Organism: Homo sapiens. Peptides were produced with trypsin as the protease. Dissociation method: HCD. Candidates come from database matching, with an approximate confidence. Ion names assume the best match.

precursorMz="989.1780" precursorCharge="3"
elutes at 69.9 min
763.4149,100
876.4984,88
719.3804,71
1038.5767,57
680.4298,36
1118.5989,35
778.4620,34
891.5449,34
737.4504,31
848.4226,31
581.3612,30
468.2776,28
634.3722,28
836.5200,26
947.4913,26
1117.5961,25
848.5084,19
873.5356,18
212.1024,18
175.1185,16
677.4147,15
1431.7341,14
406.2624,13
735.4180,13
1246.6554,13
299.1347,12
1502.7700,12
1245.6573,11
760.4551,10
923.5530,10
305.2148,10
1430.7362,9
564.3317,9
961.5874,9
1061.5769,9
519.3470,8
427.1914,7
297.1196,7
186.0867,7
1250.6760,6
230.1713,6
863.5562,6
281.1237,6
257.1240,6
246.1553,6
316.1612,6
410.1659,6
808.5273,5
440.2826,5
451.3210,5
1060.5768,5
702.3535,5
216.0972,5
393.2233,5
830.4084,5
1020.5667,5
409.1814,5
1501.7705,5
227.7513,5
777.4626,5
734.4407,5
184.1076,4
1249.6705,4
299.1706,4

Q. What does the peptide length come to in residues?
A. A total of 25 residues.

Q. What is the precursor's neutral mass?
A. Computed: 2964.512 Da. Method: (m/z − 1.00728) × 3.

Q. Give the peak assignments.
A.
m/z 175.1185: y1+ +R
m/z 246.1553: y2+ +A
m/z 393.2233: y3+ +F
m/z 719.3804: y6+ +PTQ
m/z 848.4226: y7+ +E
m/z 947.4913: y8+ +V
m/z 1060.5768: y9+ +L
m/z 1117.5961: y10+ +G
m/z 1245.6573: y11+ +Q
m/z 1430.7362: y13+ +GQ
m/z 1501.7705: y14+ +A
m/z 468.2776: b1+ +[+304.2071]-Y
m/z 581.3612: b2+ +L
m/z 680.4298: b3+ +V
m/z 737.4504: b4+ +G
m/z 836.5200: b5+ +V
m/z 923.5530: b6+ +S
m/z 1038.5767: b7+ +D
m/z 1249.6705: b9+ +PN
m/z 702.3535: y6-NH3+
m/z 830.4084: y7-H2O+
m/z 1020.5667: b7-H2O+
m/z 440.2826: a1+
m/z 808.5273: a5+
m/z 184.1076: int(PN-CO)
m/z 186.0867: int(GQ)
m/z 212.1024: int(PN)
m/z 216.0972: int(SQ)
m/z 257.1240: int(QQ)
m/z 281.1237: int(PNS-H2O)
m/z 299.1347: int(PNS)
m/z 299.1706: int(QGL)
m/z 427.1914: int(PNSQ)
m/z 305.2148: whole tag
m/z 1246.6554: y11+ M+1
m/z 1250.6760: b9+ M+1
m/z 1431.7341: y13+ M+1

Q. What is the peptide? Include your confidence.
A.
1. [+304.2071]-YLVGVSDPNSQAGQQGLVEPTQFAR	99%

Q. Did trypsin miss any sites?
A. Missed sites: 0.

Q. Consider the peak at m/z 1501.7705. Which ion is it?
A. Assignment for m/z 1501.7705: y14+, i.e. the last 14 residues (AGQQGLVEPTQFAR), charge 1+.